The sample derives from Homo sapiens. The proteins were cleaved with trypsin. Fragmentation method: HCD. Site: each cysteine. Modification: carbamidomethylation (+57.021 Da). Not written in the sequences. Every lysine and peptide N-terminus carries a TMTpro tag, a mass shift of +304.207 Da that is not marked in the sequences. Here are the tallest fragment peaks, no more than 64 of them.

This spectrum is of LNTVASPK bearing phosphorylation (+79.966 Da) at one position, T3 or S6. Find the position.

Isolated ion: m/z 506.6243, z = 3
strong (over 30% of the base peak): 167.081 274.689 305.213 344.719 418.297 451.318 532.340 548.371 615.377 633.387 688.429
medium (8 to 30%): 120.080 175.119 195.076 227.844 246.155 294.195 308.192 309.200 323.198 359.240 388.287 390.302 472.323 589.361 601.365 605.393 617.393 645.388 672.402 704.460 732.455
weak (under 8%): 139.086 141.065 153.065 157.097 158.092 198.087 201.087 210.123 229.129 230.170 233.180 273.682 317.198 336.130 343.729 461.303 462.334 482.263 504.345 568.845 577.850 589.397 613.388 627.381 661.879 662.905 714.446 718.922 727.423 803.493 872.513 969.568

S6 carries the modification: LNTVAS[Phospho]PK. S6 accounts for b3 at 633.387, b4 at 732.455 and b5 at 803.493, which T3 cannot do.

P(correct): 99%
Identified fragments: y2(2+) (274.689), intact tag (305.213), y3-98(2+) (309.200), y4-98(2+) (344.719), a1 (390.302), b1 (418.297), y1 (451.318), a2 (504.345), b2 (532.340), y2 (548.371), a3 (605.393), b3-18 (615.377), y3-98 (617.393), b3 (633.387), y4-98 (688.429), a4 (704.460), b4-18 (714.446), b4 (732.455), b5 (803.493), b6-98 (872.513), b7-98 (969.568)